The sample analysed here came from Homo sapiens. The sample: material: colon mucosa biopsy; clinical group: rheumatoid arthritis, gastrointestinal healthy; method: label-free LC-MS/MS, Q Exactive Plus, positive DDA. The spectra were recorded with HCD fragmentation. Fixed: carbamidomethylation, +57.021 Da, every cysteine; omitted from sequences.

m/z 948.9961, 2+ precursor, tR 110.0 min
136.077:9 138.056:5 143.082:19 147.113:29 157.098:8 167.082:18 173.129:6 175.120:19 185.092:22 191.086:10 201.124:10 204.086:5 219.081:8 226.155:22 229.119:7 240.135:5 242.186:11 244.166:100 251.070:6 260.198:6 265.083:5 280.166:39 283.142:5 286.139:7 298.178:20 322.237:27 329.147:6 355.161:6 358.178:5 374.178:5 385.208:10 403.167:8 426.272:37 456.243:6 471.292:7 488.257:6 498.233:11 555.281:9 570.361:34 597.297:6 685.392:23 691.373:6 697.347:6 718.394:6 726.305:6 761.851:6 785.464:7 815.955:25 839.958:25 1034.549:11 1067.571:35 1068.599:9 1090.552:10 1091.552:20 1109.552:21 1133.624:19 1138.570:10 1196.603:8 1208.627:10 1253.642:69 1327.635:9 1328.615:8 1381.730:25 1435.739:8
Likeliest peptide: SMPSLKGEGPEVDVNLPK
Chance of being right: 0.99
Modified residues: none | Chemical formula: C82H137N21O28S | Mass error: +6.0 ppm | Cleavages seen: 11 of 17 | From protein: Neuroblast differentiation-associated protein AHNAK (AHNAK, Q09666) | Position in protein: 1135-1152 | Species: Homo sapiens
Labelled peaks:
147.113  y_1
244.166  y_2
471.292  y_4
570.361  y_5
685.392  y_6
1067.571  y_10
1196.603  y_11
1253.642  y_12
1381.730  y_13
691.373  y_13^2
839.958  y_16^2
219.081  b_2
403.167  b_4
1327.635  b_13
226.155  y_2-H2O
498.233  b_5-H2O
191.086  a_2
157.098  int. PS-CO
167.082  int. PS-H2O
173.129  int. SL-CO
185.092  int. PS
201.124  int. SL
229.119  int. EV
242.186  int. LK
280.166  int. PSL-H2O
298.178  int. PSL
329.147  int. DVN
426.272  int. PSLK